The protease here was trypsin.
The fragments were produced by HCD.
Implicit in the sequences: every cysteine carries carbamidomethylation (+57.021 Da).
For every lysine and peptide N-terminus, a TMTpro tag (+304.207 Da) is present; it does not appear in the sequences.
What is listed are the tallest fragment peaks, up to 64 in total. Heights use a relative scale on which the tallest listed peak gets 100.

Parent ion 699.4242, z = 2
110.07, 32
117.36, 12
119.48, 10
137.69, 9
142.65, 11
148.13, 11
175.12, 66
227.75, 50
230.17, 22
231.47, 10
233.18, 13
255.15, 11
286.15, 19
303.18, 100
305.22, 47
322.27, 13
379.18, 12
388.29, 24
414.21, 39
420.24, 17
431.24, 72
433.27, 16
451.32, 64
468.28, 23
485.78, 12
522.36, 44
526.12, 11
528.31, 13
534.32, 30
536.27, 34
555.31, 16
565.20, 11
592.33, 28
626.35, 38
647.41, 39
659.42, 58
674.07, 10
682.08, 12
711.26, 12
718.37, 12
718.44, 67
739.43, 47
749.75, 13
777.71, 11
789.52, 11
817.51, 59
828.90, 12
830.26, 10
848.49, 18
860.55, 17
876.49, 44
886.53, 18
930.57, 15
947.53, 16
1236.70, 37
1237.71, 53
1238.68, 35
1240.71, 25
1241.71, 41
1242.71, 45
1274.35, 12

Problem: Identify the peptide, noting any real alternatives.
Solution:
1) YSALHAK 0.99

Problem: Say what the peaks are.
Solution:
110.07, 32 imm(H)
117.36, 12 n/a
119.48, 10 n/a
137.69, 9 n/a
142.65, 11 n/a
148.13, 11 n/a
175.12, 66 n/a
227.75, 50 n/a
230.17, 22 n/a
231.47, 10 n/a
233.18, 13 n/a
255.15, 11 n/a
286.15, 19 n/a
303.18, 100 n/a
305.22, 47 cleaved tag
322.27, 13 n/a
379.18, 12 n/a
388.29, 24 n/a
414.21, 39 n/a
420.24, 17 n/a
431.24, 72 n/a
433.27, 16 n/a
451.32, 64 y1
468.28, 23 b1
485.78, 12 n/a
522.36, 44 y2
526.12, 11 n/a
528.31, 13 n/a
534.32, 30 n/a
536.27, 34 n/a
555.31, 16 b2
565.20, 11 n/a
592.33, 28 n/a
626.35, 38 b3
647.41, 39 n/a
659.42, 58 y3
674.07, 10 n/a
682.08, 12 n/a
711.26, 12 n/a
718.37, 12 n/a
718.44, 67 n/a
739.43, 47 b4
749.75, 13 n/a
777.71, 11 n/a
789.52, 11 n/a
817.51, 59 n/a
828.90, 12 n/a
830.26, 10 n/a
848.49, 18 a5
860.55, 17 n/a
876.49, 44 b5
886.53, 18 n/a
930.57, 15 y6
947.53, 16 b6
1236.70, 37 n/a
1237.71, 53 n/a
1238.68, 35 n/a
1240.71, 25 n/a
1241.71, 41 n/a
1242.71, 45 n/a
1274.35, 12 n/a

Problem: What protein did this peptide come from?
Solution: Phosphoacetylglucosamine mutase (PGM3, O95394), residues 9 to 15.

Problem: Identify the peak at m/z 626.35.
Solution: For m/z 626.35, the assignment is b3: the first 3 residues (YSA), charge 1+.

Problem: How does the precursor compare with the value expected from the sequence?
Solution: Compared with the calculated m/z (699.4235), the error amounts to +1.0 ppm.

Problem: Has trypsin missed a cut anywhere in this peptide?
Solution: There are none.